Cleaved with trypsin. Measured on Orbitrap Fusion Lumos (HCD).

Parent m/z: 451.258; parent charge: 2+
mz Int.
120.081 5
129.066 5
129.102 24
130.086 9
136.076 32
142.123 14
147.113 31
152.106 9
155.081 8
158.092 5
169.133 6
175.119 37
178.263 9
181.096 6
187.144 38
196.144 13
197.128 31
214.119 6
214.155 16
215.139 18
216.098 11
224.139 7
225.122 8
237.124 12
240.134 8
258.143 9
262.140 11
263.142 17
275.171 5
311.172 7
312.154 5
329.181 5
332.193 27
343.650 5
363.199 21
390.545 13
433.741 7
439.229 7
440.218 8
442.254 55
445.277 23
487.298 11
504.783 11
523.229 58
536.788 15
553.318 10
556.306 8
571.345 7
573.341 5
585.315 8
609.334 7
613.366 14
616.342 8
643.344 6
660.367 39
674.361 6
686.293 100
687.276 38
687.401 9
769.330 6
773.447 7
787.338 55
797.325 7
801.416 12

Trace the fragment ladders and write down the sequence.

Precursor m/z 451.258, charge 2+, neutral mass 900.501 Da.

From the C-terminus, the y series, with water plus one proton (19.018) as its origin:
y1 147.113: +128.095 = K
y2 275.171: +128.058 = Q
y3 332.193: +57.022 = G
y4 445.277: +113.084 = L/I
y5 573.341: +128.064 = Q
y6 660.367: +87.026 = S
y7 773.447: +113.080 = L/I
Remaining mass between the last y ion and MH+: 128.06 = Q

The match is the peptide QLSQLGQK. Its calculated mass is 900.503 Da. These steps cannot tell L from I.

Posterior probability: 99%
Ion assignments: y1 at 147.113 | y2 at 275.171 | y3 at 332.193 | y4 at 445.277 | y5 at 573.341 | y6 at 660.367 | y7 at 773.447 | b3 at 329.181 | y1-18 at 129.102 | y1-17 at 130.086 | y2-17 at 258.143 | y5-17 at 556.306 | y6-17 at 643.344 | b2-18 at 224.139 | b2-17 at 225.122 | b3-18 at 311.172 | b3-17 at 312.154 | b4-18 at 439.229 | b4-17 at 440.218 | b6-18 at 609.334 | a2 at 214.155 | precursor-18^2 at 442.254